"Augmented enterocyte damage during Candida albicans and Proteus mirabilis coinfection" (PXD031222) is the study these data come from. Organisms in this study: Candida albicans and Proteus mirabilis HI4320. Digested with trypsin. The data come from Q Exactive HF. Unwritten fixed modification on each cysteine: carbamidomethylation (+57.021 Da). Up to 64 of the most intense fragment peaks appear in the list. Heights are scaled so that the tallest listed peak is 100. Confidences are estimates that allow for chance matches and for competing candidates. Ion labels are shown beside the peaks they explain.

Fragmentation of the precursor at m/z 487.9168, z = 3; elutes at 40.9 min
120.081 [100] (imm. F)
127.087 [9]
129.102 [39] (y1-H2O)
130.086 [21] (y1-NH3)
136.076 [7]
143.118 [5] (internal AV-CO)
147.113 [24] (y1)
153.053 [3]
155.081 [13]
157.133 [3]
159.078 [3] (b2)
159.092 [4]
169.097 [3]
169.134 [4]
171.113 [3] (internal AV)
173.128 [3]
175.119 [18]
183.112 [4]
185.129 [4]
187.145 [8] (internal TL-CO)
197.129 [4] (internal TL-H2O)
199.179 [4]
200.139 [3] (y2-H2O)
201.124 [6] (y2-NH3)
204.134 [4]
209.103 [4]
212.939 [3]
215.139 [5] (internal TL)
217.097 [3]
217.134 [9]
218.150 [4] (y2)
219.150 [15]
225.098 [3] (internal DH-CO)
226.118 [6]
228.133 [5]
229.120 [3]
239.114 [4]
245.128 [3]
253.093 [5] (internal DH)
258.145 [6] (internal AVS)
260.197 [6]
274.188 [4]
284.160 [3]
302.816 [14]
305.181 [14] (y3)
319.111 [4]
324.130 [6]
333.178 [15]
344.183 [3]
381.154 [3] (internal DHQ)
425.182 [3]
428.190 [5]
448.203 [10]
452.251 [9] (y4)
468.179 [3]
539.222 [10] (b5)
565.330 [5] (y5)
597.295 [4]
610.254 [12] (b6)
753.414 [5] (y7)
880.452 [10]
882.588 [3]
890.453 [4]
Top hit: ASDHQAVSTLFSAK (confidence 99%)
Modifications: none
Monoisotopic mass: 1460.7260 Da
Intensity explained: 56%
Backbone bonds with an ion: 9 of 13
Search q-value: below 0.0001
Residues whose order the peaks leave open: A1-S2, D3-Q5, S8-T9